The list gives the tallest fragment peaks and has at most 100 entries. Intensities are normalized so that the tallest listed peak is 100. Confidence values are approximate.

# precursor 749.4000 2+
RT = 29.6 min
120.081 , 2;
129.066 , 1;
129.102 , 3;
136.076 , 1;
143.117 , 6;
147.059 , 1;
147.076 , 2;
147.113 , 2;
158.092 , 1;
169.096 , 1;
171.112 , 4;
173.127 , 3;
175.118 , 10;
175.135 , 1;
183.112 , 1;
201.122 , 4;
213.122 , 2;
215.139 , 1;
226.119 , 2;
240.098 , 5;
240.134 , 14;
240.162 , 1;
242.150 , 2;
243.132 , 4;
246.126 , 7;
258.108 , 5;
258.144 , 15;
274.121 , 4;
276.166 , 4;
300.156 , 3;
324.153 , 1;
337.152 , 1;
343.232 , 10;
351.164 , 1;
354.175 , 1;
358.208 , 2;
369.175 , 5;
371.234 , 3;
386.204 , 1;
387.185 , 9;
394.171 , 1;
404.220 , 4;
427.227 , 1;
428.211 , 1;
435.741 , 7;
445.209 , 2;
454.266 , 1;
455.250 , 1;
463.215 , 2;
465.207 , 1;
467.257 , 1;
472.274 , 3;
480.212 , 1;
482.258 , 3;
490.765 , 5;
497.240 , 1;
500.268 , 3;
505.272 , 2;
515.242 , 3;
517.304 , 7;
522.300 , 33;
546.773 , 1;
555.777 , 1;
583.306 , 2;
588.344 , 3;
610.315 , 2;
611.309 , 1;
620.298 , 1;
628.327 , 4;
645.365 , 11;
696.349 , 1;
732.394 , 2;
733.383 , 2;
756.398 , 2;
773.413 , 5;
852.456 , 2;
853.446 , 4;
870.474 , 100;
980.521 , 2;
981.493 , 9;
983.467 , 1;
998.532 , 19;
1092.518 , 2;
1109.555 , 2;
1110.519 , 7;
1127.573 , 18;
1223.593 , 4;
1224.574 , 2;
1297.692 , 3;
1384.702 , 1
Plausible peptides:
1) LSGLEQPQGALQTR (confidence 0.99)
PTMs: none
Protein: WD repeat-containing protein 74 (WDR74, Q6RFH5)
Protein's organism: Homo sapiens
Measured neutral mass: 1496.785 Da
Order not shown by the fragments: none
Peak assignments: 129.066 is int(GA) | 143.117 is int(GL-CO) | 158.092 is y1-NH3+ | 171.112 is int(GL) | 173.127 is a2+ | 175.118 is y1+ | 183.112 is b2-H2O+ | 201.122 is b2+ | 215.139 is int(LE-CO) | 226.119 is int(QP) | 240.098 is int(EQ-H2O) | 240.134 is b3-H2O+ | 242.150 is int(LQ) | 243.132 is int(LE) | 258.108 is int(EQ) | 258.144 is b3+ | 276.166 is y2+ | 300.156 is int(GLE) | 354.175 is int(QPQ) | 387.185 is int(SGLE) | 404.220 is y3+ | 427.227 is y8-NH3++ | 428.211 is int(GLEQ) | 435.741 is y8++ | 467.257 is int(PQGAL) | 472.274 is a5+ | 482.258 is b5-H2O+ | 490.765 is y9-H2O++ | 500.268 is b5+ | 517.304 is y4+ | 555.777 is y10-NH3++ | 588.344 is y5+ | 610.315 is b6-H2O+ | 628.327 is b6+ | 645.365 is y6+ | 756.398 is y7-NH3+ | 773.413 is y7+ | 852.456 is y8-H2O+ | 853.446 is b8+ | 870.474 is y8+ | 980.521 is y9-H2O+ | 981.493 is b10+ | 998.532 is y9+ | 1109.555 is y10-H2O+ | 1127.573 is y10+ | 1297.692 is y12+ | 1384.702 is y13+

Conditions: Derived from Homo sapiens. Sample details: strain: A549; material: cell lysate immunoprecipitate; extract: anti-FLAG immunoprecipitation. Proteins were proteolysed with trypsin. The instrument in this experiment was Orbitrap Exploris 480; ions were fragmented by HCD.